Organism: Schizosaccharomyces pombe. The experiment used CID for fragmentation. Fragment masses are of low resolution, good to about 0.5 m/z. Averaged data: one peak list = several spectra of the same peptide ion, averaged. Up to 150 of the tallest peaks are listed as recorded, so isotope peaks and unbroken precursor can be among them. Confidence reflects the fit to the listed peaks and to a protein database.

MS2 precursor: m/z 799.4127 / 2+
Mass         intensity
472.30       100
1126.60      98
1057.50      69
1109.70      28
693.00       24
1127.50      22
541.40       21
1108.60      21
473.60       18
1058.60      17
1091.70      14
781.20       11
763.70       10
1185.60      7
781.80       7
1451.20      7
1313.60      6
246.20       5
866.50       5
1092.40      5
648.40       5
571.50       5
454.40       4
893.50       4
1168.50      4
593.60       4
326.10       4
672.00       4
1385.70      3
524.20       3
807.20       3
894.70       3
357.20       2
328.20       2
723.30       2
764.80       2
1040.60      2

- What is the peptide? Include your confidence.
  NVAQQPNSSTVPEVK (very strong)

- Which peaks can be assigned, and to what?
  246.20 = y2, 472.30 = y4, 571.50 = y5, 1057.50 = y10, 1185.60 = y11, 593.60 = y11^2, 1313.60 = y12, 693.00 = y13^2, 541.40 = b5, 1126.60 = b11, 357.20 = y3-18, 454.40 = y4-18, 1040.60 = y10-17, 1168.50 = y11-17, 648.40 = y12-18^2, 524.20 = b5-17, 1108.60 = b11-18, 1109.70 = b11-17, 1058.60 = y10 13C, 1127.50 = b11 13C

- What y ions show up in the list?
  y2, y4, y5, y10, y11, y12 and y13.